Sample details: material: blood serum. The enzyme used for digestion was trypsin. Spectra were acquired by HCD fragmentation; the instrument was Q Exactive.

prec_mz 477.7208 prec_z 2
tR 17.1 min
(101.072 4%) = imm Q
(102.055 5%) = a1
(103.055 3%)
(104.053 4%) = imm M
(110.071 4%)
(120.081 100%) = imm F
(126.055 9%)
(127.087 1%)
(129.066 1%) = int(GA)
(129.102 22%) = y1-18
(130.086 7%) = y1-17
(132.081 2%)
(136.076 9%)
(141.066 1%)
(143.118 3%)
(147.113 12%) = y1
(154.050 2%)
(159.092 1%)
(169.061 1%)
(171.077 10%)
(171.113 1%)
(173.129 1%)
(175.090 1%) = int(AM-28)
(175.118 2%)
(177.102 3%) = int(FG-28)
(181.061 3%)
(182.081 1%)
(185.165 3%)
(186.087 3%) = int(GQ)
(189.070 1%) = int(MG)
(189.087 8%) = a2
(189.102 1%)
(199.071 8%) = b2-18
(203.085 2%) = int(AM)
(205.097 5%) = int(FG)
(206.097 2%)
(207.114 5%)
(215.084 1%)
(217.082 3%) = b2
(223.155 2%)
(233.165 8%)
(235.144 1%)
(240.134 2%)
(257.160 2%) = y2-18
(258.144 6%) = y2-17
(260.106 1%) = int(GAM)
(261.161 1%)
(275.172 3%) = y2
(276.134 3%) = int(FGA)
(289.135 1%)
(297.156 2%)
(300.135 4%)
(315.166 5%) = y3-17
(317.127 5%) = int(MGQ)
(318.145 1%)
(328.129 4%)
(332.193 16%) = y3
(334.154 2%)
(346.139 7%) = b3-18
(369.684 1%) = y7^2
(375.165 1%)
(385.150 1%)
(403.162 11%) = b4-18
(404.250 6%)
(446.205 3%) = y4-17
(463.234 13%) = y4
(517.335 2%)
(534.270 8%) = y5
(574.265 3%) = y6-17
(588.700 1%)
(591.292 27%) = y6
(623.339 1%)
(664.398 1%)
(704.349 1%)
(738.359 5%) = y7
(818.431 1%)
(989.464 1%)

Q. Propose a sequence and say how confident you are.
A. ESFGAMGQK
Est. probability: 0.99

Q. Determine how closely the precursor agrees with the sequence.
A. -0.6 ppm, based on a calculated m/z of 477.7211.

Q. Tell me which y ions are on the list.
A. y1, y2, y3, y4, y5, y6 and y7.

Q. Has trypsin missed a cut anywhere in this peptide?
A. No.

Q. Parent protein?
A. Complement C1q-like protein 2 (LOC106563105, A0A1S3KZ01), residues 69 to 77.